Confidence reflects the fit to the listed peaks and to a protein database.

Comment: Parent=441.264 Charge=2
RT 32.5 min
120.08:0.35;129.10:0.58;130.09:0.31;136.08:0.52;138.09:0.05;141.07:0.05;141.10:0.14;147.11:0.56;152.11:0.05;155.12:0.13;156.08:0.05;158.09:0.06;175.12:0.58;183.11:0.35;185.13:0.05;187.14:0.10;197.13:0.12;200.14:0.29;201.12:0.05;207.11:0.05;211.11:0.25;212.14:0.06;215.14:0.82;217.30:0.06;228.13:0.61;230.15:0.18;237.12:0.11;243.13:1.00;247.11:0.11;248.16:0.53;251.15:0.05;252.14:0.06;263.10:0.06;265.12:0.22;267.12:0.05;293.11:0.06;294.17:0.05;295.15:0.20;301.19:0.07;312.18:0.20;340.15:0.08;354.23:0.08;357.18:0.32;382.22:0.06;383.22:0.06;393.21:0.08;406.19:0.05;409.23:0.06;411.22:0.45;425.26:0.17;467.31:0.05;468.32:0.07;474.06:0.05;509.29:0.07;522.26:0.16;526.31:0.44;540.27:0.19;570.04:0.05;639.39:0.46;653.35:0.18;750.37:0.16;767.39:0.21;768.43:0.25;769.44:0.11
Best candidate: LELTIHR (secure)
Mods: none
Monoisotopic mass: 880.5131 Da
Bonds covered: 5 of 6
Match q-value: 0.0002
Assignments:
ion	m/z
b2	243.13
a2	215.14
y1	175.12
y5	639.39
y4	526.31
y2	312.18
y2-NH3	295.15
y3	425.26
y4-NH3	509.29
y1-NH3	158.09
y2-H2O	294.17
Looks chimeric with: INLEYTK [z=2] - y1 147.11, b2 228.13, y2 248.16, y3 411.22, y4 540.27, y5 653.35, y6 767.39

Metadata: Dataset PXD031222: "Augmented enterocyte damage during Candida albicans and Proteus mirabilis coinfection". Organisms in this study: Candida albicans and Proteus mirabilis HI4320. The sample: strain: HI4320; medium: KBM cell culture medium; treatment: none (unconditioned medium); time: 5 h. Cleaved with trypsin. The mass spectrometer was Q Exactive HF.